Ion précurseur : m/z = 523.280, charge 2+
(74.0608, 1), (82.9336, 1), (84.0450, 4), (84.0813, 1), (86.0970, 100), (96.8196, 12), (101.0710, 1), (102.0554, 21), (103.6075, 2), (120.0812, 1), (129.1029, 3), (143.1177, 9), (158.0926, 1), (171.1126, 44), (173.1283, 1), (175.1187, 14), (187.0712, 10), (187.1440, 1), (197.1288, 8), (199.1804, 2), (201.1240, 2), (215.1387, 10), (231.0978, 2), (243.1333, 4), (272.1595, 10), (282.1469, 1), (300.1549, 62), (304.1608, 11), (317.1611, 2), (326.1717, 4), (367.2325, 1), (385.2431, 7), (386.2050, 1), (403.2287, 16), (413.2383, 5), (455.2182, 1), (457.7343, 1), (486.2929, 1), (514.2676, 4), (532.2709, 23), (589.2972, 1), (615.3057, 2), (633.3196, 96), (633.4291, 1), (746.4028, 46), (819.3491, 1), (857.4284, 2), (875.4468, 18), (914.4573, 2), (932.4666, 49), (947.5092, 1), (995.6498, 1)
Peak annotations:
74.0608	Imm-T
84.0450	Imm-E-H2O
86.0970	Imm-L/I
102.0554	Imm-E
143.1177	a2+
158.0926	y1-NH3+
171.1126	b2+
175.1187	y1+
187.0712	int GE
187.1440	int IT-CO
197.1288	int IT-H2O
215.1387	int IT
231.0978	int TE
243.1333	int EI
272.1595	a3+
282.1469	b3-H2O+
300.1549	b3+
304.1608	y2+
317.1611	y5++
385.2431	a4+
386.2050	y3-NH3+
403.2287	y3+
413.2383	b4+
457.7343	y8-H2O++
532.2709	y4+
615.3057	y5-H2O+
633.3196	y5+
746.4028	y6+
857.4284	y7-H2O+
875.4468	y7+
914.4573	y8-H2O+
932.4666	y8+
Top candidate: LGEITEVER (prob. 99%)
Theoretical neutral mass: 1044.5451 Da
Share of listed intensity explained: 93%
Backbone bonds with an ion: 8 of 8
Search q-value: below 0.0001
Order taken from the database: none

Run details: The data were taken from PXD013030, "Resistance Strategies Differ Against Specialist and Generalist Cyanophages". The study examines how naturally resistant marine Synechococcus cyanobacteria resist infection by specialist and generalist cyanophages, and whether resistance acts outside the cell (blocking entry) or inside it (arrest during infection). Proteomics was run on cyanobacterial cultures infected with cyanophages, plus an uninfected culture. Recorded for this sample: organism: Synechococcus; treatment: cyanophage infection. Cleavage enzyme: trypsin. Setup: Q Exactive, HCD.